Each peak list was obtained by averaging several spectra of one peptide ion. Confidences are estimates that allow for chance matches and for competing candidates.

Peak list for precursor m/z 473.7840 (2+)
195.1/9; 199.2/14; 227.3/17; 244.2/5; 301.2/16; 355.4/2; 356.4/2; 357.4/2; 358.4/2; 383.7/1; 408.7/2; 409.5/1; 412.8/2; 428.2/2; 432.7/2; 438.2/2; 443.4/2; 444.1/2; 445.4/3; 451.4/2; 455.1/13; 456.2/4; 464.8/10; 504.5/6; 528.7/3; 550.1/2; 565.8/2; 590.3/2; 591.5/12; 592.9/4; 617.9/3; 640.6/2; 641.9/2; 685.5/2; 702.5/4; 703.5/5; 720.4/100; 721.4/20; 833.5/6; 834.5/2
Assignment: LLESFLPK
ID confidence: firm
Lower-ranked matches: none close
Molecular formula: C46H75N9O12 | Calculated monoisotopic mass: 945.5535 Da | Share of listed intensity explained: 69% | Protein match: Midasin (mdn1, O94248) | Protein's organism: Schizosaccharomyces pombe
Identified fragments: a2+ at 199.2, b2+ at 227.3, y2+ at 244.2, y3+ at 357.4, b4+ at 443.4, precursor-H2O++ at 464.8, y4+ at 504.5, y5+ at 591.5, b6-H2O+ at 685.5, y6-H2O+ at 702.5, y6+ at 720.4, y6+ isotope at 721.4, y7+ at 833.5, y7+ isotope at 834.5

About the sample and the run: The sample material stems from Schizosaccharomyces pombe. Fragmentation | CID. Low-resolution MS/MS; allow 0.5 m/z on fragment masses.